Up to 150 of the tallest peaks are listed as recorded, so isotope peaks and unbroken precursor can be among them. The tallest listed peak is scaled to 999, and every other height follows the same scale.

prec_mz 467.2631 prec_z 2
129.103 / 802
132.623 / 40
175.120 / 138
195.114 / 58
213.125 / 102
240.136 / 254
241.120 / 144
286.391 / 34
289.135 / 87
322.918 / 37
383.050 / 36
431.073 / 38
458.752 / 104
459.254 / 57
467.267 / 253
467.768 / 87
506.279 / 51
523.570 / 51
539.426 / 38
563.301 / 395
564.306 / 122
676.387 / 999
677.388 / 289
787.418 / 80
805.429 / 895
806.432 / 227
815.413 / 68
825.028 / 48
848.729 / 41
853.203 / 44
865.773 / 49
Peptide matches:
- KELGTVMR (confidence 99%)
Bond coverage: 5 of 7
Taxon: Trichoplusia ni
Measured neutral mass: 932.512 Da
Termini: one end was not made by the enzyme
Order taken from the database: T5-M7
Fragment annotation:
676.387: y(6)
805.429: y(7)
563.301: y(5)
677.388: y(6) isotope
240.136: b(2)-H2O
467.267: parent++
806.432: y(7) isotope
241.120: b(2)-NH3
175.120: y(1)
564.306: y(5) isotope
458.752: parent-NH3++
467.768: parent++ isotope
289.135: y(2)-NH3
787.418: y(7)-H2O
459.254: parent-NH3++ isotope
506.279: y(4)

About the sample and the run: The sample originates from Trichoplusia ni. Recorded for this sample: strain: High Five cells; material: purified recombinant human UBR4/KCMF1/CALM1 complex with copurified insect proteins; extract: HisTrap affinity and size-exclusion purification. The digestion used trypsin. Peptides were fragmented with HCD and the spectra were recorded on Orbitrap Exploris 480.